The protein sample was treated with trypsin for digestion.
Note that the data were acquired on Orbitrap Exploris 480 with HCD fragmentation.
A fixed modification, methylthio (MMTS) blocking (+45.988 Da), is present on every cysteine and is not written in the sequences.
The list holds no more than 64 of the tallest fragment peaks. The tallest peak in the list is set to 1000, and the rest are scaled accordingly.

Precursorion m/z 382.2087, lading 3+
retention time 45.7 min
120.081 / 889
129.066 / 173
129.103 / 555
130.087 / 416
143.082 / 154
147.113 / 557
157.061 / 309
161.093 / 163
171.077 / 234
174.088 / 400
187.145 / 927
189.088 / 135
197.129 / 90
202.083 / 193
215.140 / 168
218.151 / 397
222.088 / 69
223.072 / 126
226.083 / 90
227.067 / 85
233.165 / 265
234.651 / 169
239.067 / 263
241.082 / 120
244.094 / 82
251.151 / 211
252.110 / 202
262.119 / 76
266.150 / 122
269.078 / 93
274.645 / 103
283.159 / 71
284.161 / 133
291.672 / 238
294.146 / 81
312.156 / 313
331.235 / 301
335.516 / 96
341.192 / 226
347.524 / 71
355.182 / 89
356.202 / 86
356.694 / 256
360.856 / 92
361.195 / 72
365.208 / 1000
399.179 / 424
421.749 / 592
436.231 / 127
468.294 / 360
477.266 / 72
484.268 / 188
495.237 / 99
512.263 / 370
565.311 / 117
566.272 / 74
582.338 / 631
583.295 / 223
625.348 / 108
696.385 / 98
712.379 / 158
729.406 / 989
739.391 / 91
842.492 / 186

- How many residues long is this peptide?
  10 amino acid residues.

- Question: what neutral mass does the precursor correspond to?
  First m/z − 1.00728, then × 3: 1143.604 Da.

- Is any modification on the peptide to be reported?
  Modifications to report: none.

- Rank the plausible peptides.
  NSTLFNHLAK
Confidence: very high

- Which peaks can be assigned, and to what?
  120.081 (immonium F) | 129.103 (y1-H2O) | 130.087 (y1-NH3) | 147.113 (y1) | 161.093 (ST-CO internal) | 171.077 (ST-H2O internal) | 174.088 (a2) | 187.145 (TL-CO internal) | 189.088 (ST internal) | 197.129 (TL-H2O internal) | 202.083 (b2) | 215.140 (TL internal) | 218.151 (y2) | 234.651 (y4++) | 251.151 (HL internal) | 252.110 (NH internal) | 262.119 (FN internal) | 283.159 (y5-NH3++) | 291.672 (y5++) | 331.235 (y3) | 356.694 (y6-NH3++) | 365.208 (y6++) | 399.179 (FNH internal) | 421.749 (y7++) | 436.231 (NHLA internal) | 468.294 (y4) | 512.263 (LFNH internal) | 565.311 (y5-NH3) | 582.338 (y5) | 712.379 (y6-NH3) | 729.406 (y6) | 842.492 (y7)